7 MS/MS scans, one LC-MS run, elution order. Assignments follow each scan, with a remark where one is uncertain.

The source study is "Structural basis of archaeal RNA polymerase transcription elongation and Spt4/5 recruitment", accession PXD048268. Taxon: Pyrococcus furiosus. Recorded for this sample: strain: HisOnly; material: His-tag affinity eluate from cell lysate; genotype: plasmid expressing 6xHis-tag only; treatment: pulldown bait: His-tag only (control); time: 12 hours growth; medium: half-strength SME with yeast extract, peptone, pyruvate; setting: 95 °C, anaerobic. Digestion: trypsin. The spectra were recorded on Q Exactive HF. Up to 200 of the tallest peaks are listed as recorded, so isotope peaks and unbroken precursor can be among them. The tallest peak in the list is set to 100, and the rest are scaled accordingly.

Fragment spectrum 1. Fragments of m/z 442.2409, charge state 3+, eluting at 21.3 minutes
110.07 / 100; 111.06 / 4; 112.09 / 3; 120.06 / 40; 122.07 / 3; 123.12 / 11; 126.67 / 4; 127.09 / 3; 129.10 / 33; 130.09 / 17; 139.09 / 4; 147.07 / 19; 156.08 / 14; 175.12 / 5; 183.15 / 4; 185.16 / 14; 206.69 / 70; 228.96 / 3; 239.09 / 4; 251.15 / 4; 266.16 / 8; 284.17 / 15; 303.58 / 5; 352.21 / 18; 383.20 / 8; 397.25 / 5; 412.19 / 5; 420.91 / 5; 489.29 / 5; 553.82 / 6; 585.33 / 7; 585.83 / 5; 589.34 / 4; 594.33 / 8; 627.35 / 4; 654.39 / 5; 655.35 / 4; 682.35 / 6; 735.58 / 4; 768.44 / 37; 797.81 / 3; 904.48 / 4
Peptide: M(ox)AERPLDVIHK (confidence 0.80)
Neutral mass: 1323.701 Da
Marked peaks:
110.07  Imm-H
112.09  Imm-R-NH3
129.10  y1-H2O
130.09  y1-NH3
266.16  y2-H2O
284.17  y2
383.20  int. ERP
397.25  y3
420.91  parent-CH4SO(3+)
489.29  y8(2+)
553.82  y9(2+)
589.34  y10(2+)
594.33  y5-NH3

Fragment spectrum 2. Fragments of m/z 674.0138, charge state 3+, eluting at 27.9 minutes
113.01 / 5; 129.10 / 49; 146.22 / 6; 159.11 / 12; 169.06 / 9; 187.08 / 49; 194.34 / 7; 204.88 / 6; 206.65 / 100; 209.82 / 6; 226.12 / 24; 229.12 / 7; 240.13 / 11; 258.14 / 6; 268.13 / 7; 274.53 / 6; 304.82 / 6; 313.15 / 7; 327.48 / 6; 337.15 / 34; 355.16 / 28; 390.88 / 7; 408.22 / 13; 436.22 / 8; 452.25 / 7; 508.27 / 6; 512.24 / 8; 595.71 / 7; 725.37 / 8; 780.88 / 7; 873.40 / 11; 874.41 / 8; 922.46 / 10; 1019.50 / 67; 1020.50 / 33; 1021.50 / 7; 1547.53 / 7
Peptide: EGVSVVTSNKPPIAESYDK (confidence 0.60)
Neutral mass: 2019.020 Da
Marked peaks:
129.10  y1-H2O
169.06  b2-H2O
258.14  a3
268.13  b3-H2O
355.16  b4-H2O
508.27  int. PPIAE
512.24  y4
725.37  y13(2+)
922.46  y8
1019.50  y9
1020.50  y9 isotope
1021.50  y9 2nd isotope

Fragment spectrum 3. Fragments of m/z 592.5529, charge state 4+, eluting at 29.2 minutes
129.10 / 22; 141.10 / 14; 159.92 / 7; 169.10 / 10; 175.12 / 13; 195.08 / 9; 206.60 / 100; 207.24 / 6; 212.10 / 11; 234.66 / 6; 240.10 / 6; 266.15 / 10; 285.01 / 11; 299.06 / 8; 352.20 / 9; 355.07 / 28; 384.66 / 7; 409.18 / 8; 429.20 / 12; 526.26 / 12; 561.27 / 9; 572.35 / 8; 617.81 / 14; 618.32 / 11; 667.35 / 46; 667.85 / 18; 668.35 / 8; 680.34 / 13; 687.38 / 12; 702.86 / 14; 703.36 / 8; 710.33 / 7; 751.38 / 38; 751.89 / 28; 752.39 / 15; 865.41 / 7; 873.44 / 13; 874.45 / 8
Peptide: unidentified
Neutral mass: 2366.182 Da

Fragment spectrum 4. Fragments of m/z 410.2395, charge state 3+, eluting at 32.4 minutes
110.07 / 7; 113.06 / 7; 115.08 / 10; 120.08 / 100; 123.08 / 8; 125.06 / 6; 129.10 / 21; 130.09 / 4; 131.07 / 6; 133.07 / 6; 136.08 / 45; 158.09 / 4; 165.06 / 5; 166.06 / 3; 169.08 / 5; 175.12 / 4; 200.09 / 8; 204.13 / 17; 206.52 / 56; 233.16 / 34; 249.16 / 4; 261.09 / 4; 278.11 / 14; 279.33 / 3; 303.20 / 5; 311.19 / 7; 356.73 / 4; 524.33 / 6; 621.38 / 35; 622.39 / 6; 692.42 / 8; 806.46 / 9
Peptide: no peptide assigned
Neutral mass: 1227.697 Da

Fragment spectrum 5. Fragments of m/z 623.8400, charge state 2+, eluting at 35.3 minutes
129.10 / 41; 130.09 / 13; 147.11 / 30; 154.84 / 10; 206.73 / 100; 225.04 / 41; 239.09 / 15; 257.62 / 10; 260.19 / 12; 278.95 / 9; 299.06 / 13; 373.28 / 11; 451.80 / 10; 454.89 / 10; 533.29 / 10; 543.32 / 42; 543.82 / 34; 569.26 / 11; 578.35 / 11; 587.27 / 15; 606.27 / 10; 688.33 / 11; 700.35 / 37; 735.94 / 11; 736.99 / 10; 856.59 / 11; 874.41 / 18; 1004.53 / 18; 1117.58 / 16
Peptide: (ac)-M(ox)NIDVDKIIK (confidence 0.60)
Neutral mass: 1245.665 Da
Marked peaks:
129.10  y1-H2O
130.09  y1-NH3
147.11  y1
260.19  y2
373.28  y3
874.41  b7

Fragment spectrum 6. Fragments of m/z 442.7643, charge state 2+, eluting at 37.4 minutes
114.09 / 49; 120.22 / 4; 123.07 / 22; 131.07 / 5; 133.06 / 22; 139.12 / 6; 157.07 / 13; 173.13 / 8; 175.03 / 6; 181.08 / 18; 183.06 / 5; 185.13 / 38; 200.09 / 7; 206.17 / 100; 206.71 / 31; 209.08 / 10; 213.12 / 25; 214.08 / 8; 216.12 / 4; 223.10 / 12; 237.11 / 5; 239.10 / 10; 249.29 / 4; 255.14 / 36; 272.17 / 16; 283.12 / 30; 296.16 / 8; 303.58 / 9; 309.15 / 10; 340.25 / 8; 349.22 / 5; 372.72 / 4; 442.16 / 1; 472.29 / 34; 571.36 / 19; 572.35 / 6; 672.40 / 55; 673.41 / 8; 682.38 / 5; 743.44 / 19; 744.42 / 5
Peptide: none found
Neutral mass: 883.514 Da

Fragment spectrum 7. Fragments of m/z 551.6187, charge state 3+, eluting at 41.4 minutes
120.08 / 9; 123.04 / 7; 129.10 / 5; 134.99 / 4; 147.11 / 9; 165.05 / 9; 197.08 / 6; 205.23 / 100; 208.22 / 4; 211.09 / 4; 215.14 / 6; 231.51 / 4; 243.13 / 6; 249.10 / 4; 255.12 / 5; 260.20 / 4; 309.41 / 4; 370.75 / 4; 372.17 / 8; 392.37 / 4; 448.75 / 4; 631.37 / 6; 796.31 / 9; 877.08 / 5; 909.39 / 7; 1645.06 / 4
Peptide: EHGIDDELLLEEIK (confidence 0.90)
Modified residues: none
Mass error: +2.3 ppm
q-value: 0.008
Neutral mass: 1651.834 Da
Marked peaks:
129.10  y1-H2O
147.11  y1
249.10  b2-H2O
260.20  y2
631.37  y5
796.31  b7
909.39  b8